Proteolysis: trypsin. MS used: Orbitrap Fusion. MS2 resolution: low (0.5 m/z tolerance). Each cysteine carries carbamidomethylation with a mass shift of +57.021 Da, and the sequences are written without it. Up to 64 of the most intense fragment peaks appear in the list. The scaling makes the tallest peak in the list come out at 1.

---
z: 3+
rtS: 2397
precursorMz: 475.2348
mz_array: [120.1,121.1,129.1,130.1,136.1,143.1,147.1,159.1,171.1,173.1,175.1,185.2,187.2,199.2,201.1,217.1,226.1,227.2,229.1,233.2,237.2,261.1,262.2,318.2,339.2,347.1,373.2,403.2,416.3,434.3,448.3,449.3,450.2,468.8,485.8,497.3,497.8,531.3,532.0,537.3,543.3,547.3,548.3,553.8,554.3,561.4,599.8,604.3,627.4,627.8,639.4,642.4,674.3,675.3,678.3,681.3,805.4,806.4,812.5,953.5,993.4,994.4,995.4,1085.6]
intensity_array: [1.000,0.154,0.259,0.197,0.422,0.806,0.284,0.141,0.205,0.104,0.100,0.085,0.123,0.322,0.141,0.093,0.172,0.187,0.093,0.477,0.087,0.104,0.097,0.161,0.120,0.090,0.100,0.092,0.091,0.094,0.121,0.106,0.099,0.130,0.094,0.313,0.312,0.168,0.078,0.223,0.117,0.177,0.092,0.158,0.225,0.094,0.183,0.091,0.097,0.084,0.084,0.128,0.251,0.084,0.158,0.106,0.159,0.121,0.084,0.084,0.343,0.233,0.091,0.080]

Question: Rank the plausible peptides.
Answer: GLFLGMMHFQDK, probability 99%

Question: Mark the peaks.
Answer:
120.1  imm(F)
143.1  a2
993.4  y8
497.3  y8++
147.1  y1
129.1  y1-H2O
674.3  y5
994.4  y8 isotope
537.3  y4
171.1  b2
318.2  b3
805.4  y6
553.8  y9++
468.8  y7++
262.2  y2
627.4  y10++
403.2  y6++
675.3  y5 isotope
639.4  b11++

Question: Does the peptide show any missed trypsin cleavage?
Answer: Count: 0.